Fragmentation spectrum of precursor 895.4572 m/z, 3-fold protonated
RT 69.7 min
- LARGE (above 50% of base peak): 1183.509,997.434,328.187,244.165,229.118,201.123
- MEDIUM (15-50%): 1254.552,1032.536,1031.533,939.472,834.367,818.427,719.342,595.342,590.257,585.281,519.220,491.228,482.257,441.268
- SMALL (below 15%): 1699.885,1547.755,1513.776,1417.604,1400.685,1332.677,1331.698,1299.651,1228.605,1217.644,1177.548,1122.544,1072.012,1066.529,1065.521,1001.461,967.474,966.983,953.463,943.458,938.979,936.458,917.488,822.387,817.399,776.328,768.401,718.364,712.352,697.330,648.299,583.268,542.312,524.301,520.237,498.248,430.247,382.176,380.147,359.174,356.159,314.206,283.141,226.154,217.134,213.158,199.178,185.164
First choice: unknown
Precursor neutral mass: 2683.350 Da

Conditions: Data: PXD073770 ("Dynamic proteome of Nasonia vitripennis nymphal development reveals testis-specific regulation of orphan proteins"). The sample was prepared from Nasonia vitripennis. For digestion, trypsin was used. Acquisition instrument: Q Exactive HF.